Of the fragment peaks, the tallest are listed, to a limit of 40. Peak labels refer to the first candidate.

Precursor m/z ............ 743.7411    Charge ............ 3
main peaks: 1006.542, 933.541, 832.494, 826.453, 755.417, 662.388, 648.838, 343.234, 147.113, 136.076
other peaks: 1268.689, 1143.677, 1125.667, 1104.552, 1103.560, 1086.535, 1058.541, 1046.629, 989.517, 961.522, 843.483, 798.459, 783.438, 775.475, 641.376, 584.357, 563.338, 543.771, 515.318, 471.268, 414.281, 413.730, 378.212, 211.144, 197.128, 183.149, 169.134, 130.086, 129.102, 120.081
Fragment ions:
147.113 → y(1) +K
343.234 → y(3) +PV
515.318 → y(5) +TA
662.388 → y(6) +F
775.475 → y(7) +I
832.494 → y(8) +G
933.541 → y(9) +T
1046.629 → y(10) +L
1143.677 → y(11) +P
471.268 → b(4)
584.357 → b(5) +I
641.376 → b(6) +G
755.417 → b(7) +N
378.212 → b(7)++
826.453 → b(8) +A
413.730 → b(8)++
989.517 → b(9) +Y
1086.535 → b(10) +N[Ammonia-loss]
543.771 → b(10)++
648.838 → b(12)++ +PL
129.102 → y(1)-H2O
130.086 → y(1)-NH3
1125.667 → y(11)-H2O
563.338 → y(11)-H2O++
120.081 → b(2)-NH3++
798.459 → a(8)
961.522 → a(9)
1058.541 → a(10)
169.134 → int. PV-CO
183.149 → int. PL-CO
197.128 → int. PV
211.144 → int. PL
136.076 → Y immonium
Putative IDs:
#1 VRTNIGNAYN[Ammonia-loss]PLTGIFTAPVK, likely, 75%
Observed mass: 2228.201 Da

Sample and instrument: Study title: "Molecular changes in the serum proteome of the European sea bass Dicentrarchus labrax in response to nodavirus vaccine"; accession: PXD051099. Taxon: Dicentrarchus labrax. Conditions of this sample: material: blood serum. Digestion: trypsin. Instrument used: Orbitrap Exploris 480.